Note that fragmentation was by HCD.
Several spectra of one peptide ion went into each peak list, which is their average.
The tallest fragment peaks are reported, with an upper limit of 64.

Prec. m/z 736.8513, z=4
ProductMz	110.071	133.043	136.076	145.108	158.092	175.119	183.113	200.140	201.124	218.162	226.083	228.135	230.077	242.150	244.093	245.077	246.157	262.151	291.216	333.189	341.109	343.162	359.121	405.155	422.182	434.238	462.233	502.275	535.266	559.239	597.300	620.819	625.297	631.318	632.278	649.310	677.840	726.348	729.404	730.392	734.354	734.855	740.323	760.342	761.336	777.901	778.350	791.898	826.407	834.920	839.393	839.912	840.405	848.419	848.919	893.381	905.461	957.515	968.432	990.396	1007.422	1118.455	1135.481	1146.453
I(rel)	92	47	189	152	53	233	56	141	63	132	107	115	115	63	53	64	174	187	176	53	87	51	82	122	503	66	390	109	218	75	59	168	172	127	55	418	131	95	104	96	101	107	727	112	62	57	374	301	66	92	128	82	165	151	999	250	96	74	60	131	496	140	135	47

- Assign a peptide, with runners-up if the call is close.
  (itraq4)-TSEYDVEK(itraq4)NDLNIQNDENIC(cam)SR (very high, 99%)

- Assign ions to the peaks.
  imm(C(cam))	133.04
imm(Y)	136.08
intact tag	145.11
y1-NH3	158.09
y1	175.12
int. LN-CO	200.14
a1	218.16
int. EN-H2O	226.08
int. LN	228.14
int. ND	230.08
int. IQ	242.15
int. EN	244.09
int. DE	245.08
b1	246.16
y2	262.15
b2	333.19
int. NDE-H2O	341.11
int. NDL	343.16
int. NDE	359.12
y3-NH3	405.16
y3	422.18
a3	434.24
b3	462.23
int. K(itraq4)ND	502.28
y4	535.27
y9-H2O^2	559.24
a4	597.30
b8^2	620.82
b4	625.30
int. EK(itraq4)ND	631.32
y5-NH3	632.28
y5	649.31
b9^2	677.84
b10-H2O^2	726.35
b5	740.32
y6-H2O	760.34
y6-H2O isotope	761.34
y6	778.35
b11^2	791.90
b6	839.39
b12-H2O^2	839.91
b12-NH3^2	840.41
b12^2	848.92
y7	893.38
b13^2	905.46
b7	968.43
y8-NH3	990.40
y8	1007.42
y9-NH3	1118.46
y9	1135.48

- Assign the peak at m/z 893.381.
  The annotation at m/z 893.381 is y7, which stands for the last 7 residues (DENICSR), charge 1+.